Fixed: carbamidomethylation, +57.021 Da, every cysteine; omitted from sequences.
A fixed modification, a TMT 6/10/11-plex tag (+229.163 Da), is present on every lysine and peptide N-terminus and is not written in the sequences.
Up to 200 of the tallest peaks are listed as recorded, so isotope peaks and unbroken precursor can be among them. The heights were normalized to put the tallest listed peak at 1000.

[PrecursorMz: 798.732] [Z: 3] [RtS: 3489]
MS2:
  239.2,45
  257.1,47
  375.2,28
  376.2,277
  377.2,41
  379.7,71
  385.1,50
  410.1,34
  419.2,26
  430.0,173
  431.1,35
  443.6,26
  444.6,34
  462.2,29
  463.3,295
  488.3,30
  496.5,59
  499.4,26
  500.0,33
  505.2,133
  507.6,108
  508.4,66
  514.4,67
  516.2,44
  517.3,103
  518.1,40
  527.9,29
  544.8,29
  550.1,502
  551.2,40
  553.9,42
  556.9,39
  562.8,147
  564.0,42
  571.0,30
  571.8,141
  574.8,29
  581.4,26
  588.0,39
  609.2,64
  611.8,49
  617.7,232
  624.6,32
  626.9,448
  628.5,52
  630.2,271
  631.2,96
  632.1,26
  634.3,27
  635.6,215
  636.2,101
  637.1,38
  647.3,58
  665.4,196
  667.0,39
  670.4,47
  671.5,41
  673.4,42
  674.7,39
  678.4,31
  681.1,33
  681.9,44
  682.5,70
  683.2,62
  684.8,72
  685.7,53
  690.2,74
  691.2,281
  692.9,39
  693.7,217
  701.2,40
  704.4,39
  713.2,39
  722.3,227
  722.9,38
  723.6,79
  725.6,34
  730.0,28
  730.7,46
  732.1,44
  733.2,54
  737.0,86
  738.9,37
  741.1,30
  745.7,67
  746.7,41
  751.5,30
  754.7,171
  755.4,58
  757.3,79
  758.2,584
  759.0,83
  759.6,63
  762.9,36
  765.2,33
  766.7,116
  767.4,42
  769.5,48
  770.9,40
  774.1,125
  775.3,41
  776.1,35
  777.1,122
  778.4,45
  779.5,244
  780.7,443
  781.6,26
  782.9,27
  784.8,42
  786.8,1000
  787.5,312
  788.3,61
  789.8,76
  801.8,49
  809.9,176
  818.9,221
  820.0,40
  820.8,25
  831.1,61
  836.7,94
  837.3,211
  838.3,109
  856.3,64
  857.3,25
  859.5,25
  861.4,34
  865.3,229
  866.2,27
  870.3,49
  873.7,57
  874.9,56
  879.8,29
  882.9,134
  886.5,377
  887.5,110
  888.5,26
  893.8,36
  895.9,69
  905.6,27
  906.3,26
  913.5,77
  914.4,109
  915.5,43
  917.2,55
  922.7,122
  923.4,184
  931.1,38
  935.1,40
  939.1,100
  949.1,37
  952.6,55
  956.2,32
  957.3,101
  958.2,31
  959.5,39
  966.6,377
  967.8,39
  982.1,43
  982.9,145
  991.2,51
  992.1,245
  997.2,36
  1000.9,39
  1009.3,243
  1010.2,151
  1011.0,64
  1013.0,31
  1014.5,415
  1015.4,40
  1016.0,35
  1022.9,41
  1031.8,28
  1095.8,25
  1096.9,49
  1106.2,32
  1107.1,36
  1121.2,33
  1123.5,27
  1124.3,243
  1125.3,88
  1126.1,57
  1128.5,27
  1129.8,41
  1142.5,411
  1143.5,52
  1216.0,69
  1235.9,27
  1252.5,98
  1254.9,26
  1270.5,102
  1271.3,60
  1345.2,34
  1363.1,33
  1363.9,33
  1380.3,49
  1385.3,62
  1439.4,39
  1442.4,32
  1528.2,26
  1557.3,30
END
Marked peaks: b5 (758.2); y3 (550.1); y10 2+ (626.9); b7 (1014.5); b8 (1142.5); b6 (886.5); b16 2+ (966.6); y2 (463.3); y11 2+ (691.2); y1 (376.2); b4 (630.2); b12 2+ (779.5); y9 (1124.3); y8 (1009.3); y10-H2O 2+ (617.7); b14 2+ (865.3); y5 (722.3); y13 2+ (818.9); b10 2+ (693.7); b9 2+ (635.6); y6 (837.3); y4 (665.4); b15 2+ (923.4); y13-H2O 2+ (809.9); b2 (430.0); y12 2+ (754.7); y8 isotope (1010.2); y9 2+ (562.8); y16 2+ (982.9); y14 2+ (882.9); y8 2+ (505.2); b6 isotope (887.5); y6 isotope (838.3); b3 (517.3); b9 (1270.5); b16-H2O 2+ (957.3); y10 (1252.5); b4 isotope (631.2); b13 2+ (836.7); y9 isotope (1125.3); b8 isotope (1143.5); y1 isotope (377.2); b7 isotope (1015.4); y3 isotope (551.2); b2 isotope (431.1)
Peptide: SLSLQQQQQDGDN[Deamidated]GDSSK
ID confidence: 98%
Molecular formula: C91[13C]8H162N26[15N]2O40
Theoretical neutral mass: 2393.1712 Da
Intensity explained: 50%
From protein: Ubiquitin carboxyl-terminal hydrolase 47 (Usp47, Q8BY87)
Protein positions: 882-899
Precursor neutral mass: 2393.174 Da

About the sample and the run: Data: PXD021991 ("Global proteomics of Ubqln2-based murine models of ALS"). The study covers Homo sapiens and Mus musculus. Sample details: material: hippocampus; tmt channels: Ubqln2 knockout and wild type littermates mixed; method: TMT10-plex SPS-MS3, Orbitrap Fusion; fraction: 12. The enzyme used for digestion was trypsin. Ions fragmented via CID. Fragments were measured at unit resolution, so match them within 0.5 m/z.